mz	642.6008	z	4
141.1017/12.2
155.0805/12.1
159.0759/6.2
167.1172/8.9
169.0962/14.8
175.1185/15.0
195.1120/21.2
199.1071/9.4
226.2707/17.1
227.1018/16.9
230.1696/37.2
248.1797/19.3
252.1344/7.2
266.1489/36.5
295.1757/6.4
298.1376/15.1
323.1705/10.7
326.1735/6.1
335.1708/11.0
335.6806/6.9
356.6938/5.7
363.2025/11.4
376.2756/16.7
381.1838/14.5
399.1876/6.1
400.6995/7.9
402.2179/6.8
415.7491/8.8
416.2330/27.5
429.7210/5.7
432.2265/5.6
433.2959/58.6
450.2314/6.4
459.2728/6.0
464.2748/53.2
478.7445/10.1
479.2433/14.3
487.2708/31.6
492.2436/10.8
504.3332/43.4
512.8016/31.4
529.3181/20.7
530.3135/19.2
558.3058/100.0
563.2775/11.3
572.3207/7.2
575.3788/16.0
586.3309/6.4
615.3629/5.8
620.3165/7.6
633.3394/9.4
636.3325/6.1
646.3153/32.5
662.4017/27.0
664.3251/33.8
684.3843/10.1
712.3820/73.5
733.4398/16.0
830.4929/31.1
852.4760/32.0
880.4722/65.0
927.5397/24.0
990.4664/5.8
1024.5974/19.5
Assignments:
b(4): 558.3058
b(6): 712.3820
b(8): 880.4722
y(2): 433.2959
y(8)++: 464.2748
y(3): 504.3332
tag ion: 230.1696
internal-PAP: 266.1489
a(8): 852.4760
b(3): 487.2708
y(9)++: 512.8016
y(7): 830.4929
b(2): 416.2330
y(5): 662.4017
y(8): 927.5397
internal-PP: 195.1120
y(9): 1024.5974
a(4): 530.3135
internal-PE: 227.1018
y(1): 376.2756
y(6): 733.4398
internal-APE: 298.1376
internal-AP: 169.0962
internal-AP-CO: 141.1017
internal-PG: 155.0805
internal-PAPP: 363.2025
internal-PPAPEA: 563.2775
internal-PPAPE: 492.2436
internal-APGP: 323.1705
a(6): 684.3843
internal-TP: 199.1071
internal-PP-CO: 167.1172
y(7)++: 415.7491
internal-PGP: 252.1344
internal-PPPAS: 450.2314
internal-AS: 159.0759
internal-PEAT: 399.1876
a(3): 459.2728
Best candidate: [TMT6plex]-GEAAPGPAPPAPEATPPPASAAGK[TMT6plex]
Estimated confidence: 0.99
Precursor error: -2.2 ppm
Share of listed intensity explained: 76%
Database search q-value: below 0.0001
Protein: Ribosome biogenesis protein SLX9 homolog (SLX9, Q9NSI2)
Species: Homo sapiens
Residues whose order the peaks leave open: G1-E2, P5-G6, P7-A8, P9-T15, S20-A21

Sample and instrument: Species sampled: Homo sapiens. Sample details: strain: SaOS-2; material: osteosarcoma cells; tmt mix: MST4 overexpression and empty vector control, three replicates each. Digested with trypsin. These are HCD spectra acquired on Orbitrap Fusion.